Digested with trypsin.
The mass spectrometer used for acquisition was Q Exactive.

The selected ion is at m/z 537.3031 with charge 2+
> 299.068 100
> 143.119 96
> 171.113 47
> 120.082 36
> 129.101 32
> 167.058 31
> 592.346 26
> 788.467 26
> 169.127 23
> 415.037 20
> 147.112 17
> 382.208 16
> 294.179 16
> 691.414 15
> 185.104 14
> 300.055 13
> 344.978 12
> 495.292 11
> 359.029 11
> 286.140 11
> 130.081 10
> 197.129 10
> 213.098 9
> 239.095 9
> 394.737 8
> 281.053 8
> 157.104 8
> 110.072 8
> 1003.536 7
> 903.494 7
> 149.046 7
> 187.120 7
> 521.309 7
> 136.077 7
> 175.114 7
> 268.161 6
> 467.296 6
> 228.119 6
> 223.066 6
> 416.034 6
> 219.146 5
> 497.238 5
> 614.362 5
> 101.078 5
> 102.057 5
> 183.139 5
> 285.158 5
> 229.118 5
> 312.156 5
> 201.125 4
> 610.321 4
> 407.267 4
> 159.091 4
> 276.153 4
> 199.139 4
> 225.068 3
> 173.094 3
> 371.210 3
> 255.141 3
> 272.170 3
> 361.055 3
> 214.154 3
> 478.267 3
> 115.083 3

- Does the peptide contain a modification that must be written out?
  Modifications to report: none.

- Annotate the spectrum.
  147.112  y1
294.179  y2
407.267  y3
521.309  y4
592.346  y5
691.414  y6
788.467  y7
394.737  y7++
903.494  y8
171.113  b2
286.140  b3
129.101  y1-H2O
143.119  a2
285.158  int VAN
312.156  int DPV
382.208  int PVAN
495.292  int PVANI
120.082  immonium F

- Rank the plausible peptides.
  GLDPVANIFK
Chance of being right: 99%
Next best: n/a

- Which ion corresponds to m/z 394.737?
  m/z 394.737 = y7++; the last 7 residues (PVANIFK), charge 2+.

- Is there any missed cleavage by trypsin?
  No missed cleavages.